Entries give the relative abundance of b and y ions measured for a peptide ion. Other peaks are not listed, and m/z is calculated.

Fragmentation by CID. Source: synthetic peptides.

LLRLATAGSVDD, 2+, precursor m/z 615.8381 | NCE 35
<peaks>
m/z=549.319; int=100; label=b_11^2
m/z=982.604; int=57; label=b_10
m/z=739.482; int=44; label=b_7
m/z=567.398; int=39; label=b_5
m/z=492.194; int=35; label=y_5
m/z=668.445; int=27; label=b_6
m/z=883.536; int=27; label=b_9
m/z=664.278; int=26; label=y_7
m/z=249.072; int=23; label=y_2
m/z=563.231; int=21; label=y_6
m/z=796.504; int=15; label=b_8
m/z=383.277; int=13; label=b_3
m/z=848.400; int=12; label=y_9
m/z=442.272; int=10; label=b_9^2
m/z=1004.501; int=10; label=y_10
m/z=348.140; int=9; label=y_3
m/z=435.172; int=6; label=y_4
m/z=496.361; int=6; label=b_4
m/z=559.296; int=5; label=y_11^2
m/z=735.316; int=4; label=y_8
m/z=227.175; int=2; label=b_2
m/z=370.245; int=2; label=b_7^2
m/z=502.754; int=2; label=y_10^2
</peaks>

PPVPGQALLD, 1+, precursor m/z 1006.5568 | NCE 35
<peaks>
m/z=713.383; int=100; label=y_7
m/z=873.519; int=38; label=b_9
m/z=760.435; int=19; label=b_8
m/z=647.351; int=13; label=b_7
m/z=812.451; int=12; label=y_8
m/z=909.504; int=9; label=y_9
m/z=576.314; int=8; label=b_6
m/z=294.181; int=3; label=b_3
m/z=559.309; int=3; label=y_5
m/z=391.234; int=2; label=b_4
m/z=448.255; int=2; label=b_5
</peaks>

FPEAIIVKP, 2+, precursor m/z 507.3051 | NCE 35
<peaks>
m/z=770.445; int=100; label=b_7
m/z=898.540; int=82; label=b_8
m/z=433.771; int=59; label=y_8^2
m/z=244.166; int=41; label=y_2
m/z=769.482; int=41; label=y_7
m/z=245.128; int=24; label=b_2
m/z=343.234; int=24; label=y_3
m/z=385.245; int=24; label=y_7^2
m/z=445.208; int=24; label=b_4
m/z=449.773; int=24; label=b_8^2
m/z=558.292; int=24; label=b_5
m/z=374.171; int=18; label=b_3
m/z=456.318; int=18; label=y_4
m/z=640.439; int=18; label=y_6
m/z=569.402; int=12; label=y_5
m/z=671.376; int=12; label=b_6
m/z=228.663; int=6; label=y_4^2
</peaks>

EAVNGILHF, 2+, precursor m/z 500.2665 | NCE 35
<peaks>
m/z=416.229; int=100; label=y_3
m/z=700.378; int=58; label=y_6
m/z=586.335; int=57; label=y_5
m/z=303.145; int=50; label=y_2
m/z=417.727; int=50; label=b_8^2
m/z=166.086; int=31; label=y_1
m/z=400.227; int=19; label=y_7^2
m/z=799.446; int=19; label=y_7
m/z=529.313; int=18; label=y_4
m/z=834.447; int=17; label=b_8
m/z=350.692; int=15; label=y_6^2
m/z=584.304; int=9; label=b_6
m/z=414.198; int=8; label=b_4
m/z=201.087; int=7; label=b_2
m/z=471.220; int=6; label=b_5
m/z=300.155; int=5; label=b_3
m/z=435.745; int=4; label=y_8^2
m/z=697.388; int=2; label=b_7
</peaks>

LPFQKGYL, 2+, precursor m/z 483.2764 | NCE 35
<peaks>
m/z=426.734; int=100; label=y_7^2
m/z=755.409; int=22; label=y_6
m/z=378.208; int=11; label=y_6^2
m/z=852.461; int=10; label=y_7
m/z=417.729; int=6; label=b_7^2
m/z=608.340; int=6; label=y_5
m/z=834.451; int=6; label=b_7
m/z=211.144; int=5; label=b_2
m/z=614.366; int=3; label=b_5
m/z=358.213; int=2; label=b_3
m/z=295.165; int=1; label=y_2
m/z=671.388; int=1; label=b_6
</peaks>

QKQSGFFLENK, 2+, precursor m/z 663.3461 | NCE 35
<peaks>
m/z=1069.531; int=100; label=y_9
m/z=941.473; int=88; label=y_8
m/z=261.156; int=62; label=y_2
m/z=650.351; int=50; label=y_5
m/z=1179.579; int=50; label=b_10
m/z=503.282; int=38; label=y_4
m/z=590.293; int=38; label=b_10^2
m/z=854.441; int=38; label=y_7
m/z=1065.536; int=38; label=b_9
m/z=390.198; int=25; label=y_3
m/z=599.317; int=25; label=y_10^2
m/z=797.419; int=25; label=y_6
m/z=1197.626; int=25; label=y_10
m/z=385.219; int=12; label=b_3
</peaks>

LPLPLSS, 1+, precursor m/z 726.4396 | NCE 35
<peaks>
m/z=403.219; int=100; label=y_4
m/z=516.303; int=20; label=y_5
m/z=534.365; int=16; label=b_5
m/z=621.397; int=15; label=b_6
m/z=613.356; int=13; label=y_6
m/z=324.228; int=10; label=b_3
m/z=421.281; int=9; label=b_4
m/z=211.144; int=6; label=b_2
m/z=306.166; int=2; label=y_3
</peaks>

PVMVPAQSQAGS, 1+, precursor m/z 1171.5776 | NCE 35
<peaks>
m/z=745.348; int=100; label=y_8
m/z=1009.514; int=33; label=b_10
m/z=844.416; int=17; label=y_9
m/z=1066.535; int=17; label=b_11
m/z=938.476; int=16; label=b_9
m/z=723.386; int=13; label=b_7
m/z=975.456; int=8; label=y_10
m/z=810.418; int=6; label=b_8
m/z=427.237; int=3; label=b_4
m/z=577.258; int=3; label=y_6
m/z=595.327; int=3; label=b_6
</peaks>

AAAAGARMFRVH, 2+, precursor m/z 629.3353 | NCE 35
<peaks>
m/z=502.266; int=100; label=b_10^2
m/z=551.801; int=25; label=b_11^2
m/z=689.355; int=17; label=y_5
m/z=558.315; int=13; label=y_4
m/z=569.315; int=10; label=b_7
m/z=847.424; int=8; label=b_9
m/z=214.119; int=6; label=b_3
m/z=255.145; int=5; label=y_2
m/z=411.246; int=5; label=y_3
m/z=1003.525; int=5; label=b_10
m/z=285.156; int=4; label=b_4
m/z=487.261; int=4; label=y_8^2
m/z=593.817; int=4; label=y_11^2
m/z=1102.594; int=4; label=b_11
m/z=342.177; int=3; label=b_5
m/z=413.214; int=3; label=b_6
m/z=423.232; int=3; label=y_6^2
m/z=458.750; int=3; label=y_7^2
m/z=700.356; int=3; label=b_8
m/z=845.456; int=3; label=y_6
m/z=522.780; int=2; label=y_9^2
m/z=973.515; int=2; label=y_8
m/z=424.216; int=1; label=b_9^2
</peaks>

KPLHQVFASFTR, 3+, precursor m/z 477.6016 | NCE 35
<peaks>
m/z=651.851; int=100; label=y_11^2
m/z=728.373; int=100; label=y_6
m/z=352.216; int=96; label=b_6^2
m/z=581.304; int=89; label=y_5
m/z=425.750; int=74; label=b_7^2
m/z=510.267; int=69; label=y_4
m/z=461.269; int=59; label=b_8^2
m/z=423.235; int=21; label=y_3
m/z=302.682; int=20; label=b_5^2
m/z=546.783; int=18; label=y_9^2
m/z=364.690; int=15; label=y_6^2
m/z=703.425; int=15; label=b_6
m/z=827.441; int=14; label=y_7
m/z=504.785; int=11; label=b_9^2
m/z=604.357; int=11; label=b_5
m/z=603.325; int=8; label=y_10^2
m/z=276.167; int=7; label=y_2
m/z=339.239; int=4; label=b_3
m/z=175.119; int=3; label=y_1
m/z=238.653; int=3; label=b_4^2
m/z=414.224; int=3; label=y_7^2
m/z=226.155; int=2; label=b_2
m/z=255.637; int=2; label=y_4^2
m/z=291.156; int=2; label=y_5^2
m/z=578.319; int=2; label=b_10^2
m/z=628.843; int=2; label=b_11^2
m/z=850.493; int=2; label=b_7
m/z=955.500; int=2; label=y_8
m/z=921.531; int=1; label=b_8
</peaks>

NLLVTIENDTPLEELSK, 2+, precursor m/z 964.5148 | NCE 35
<peaks>
m/z=1274.611; int=100; label=y_11
m/z=815.451; int=92; label=y_7
m/z=1488.743; int=64; label=y_13
m/z=1113.579; int=50; label=b_10
m/z=1145.568; int=50; label=y_10
m/z=916.499; int=38; label=y_8
m/z=850.951; int=26; label=y_15^2
m/z=1012.531; int=24; label=b_9
m/z=1387.695; int=24; label=y_12
m/z=1031.526; int=23; label=y_9
m/z=1587.811; int=19; label=y_14
m/z=341.218; int=18; label=b_3
m/z=783.461; int=17; label=b_7
m/z=1694.885; int=17; label=b_15
m/z=440.287; int=16; label=b_4
m/z=476.271; int=16; label=y_4
m/z=654.419; int=15; label=b_6
m/z=1452.758; int=15; label=b_13
m/z=637.809; int=14; label=y_11^2
m/z=1581.801; int=14; label=b_14
m/z=605.314; int=13; label=y_5
m/z=541.334; int=11; label=b_5
m/z=347.229; int=10; label=y_3
m/z=897.504; int=9; label=b_8
m/z=1323.715; int=8; label=b_12
m/z=1781.917; int=7; label=b_16
m/z=794.409; int=6; label=y_14^2
m/z=744.875; int=3; label=y_13^2
m/z=458.753; int=2; label=y_8^2
m/z=718.398; int=2; label=y_6
m/z=1700.895; int=2; label=y_15
m/z=573.288; int=1; label=y_10^2
m/z=907.493; int=1; label=y_16^2
m/z=1210.631; int=1; label=b_11
</peaks>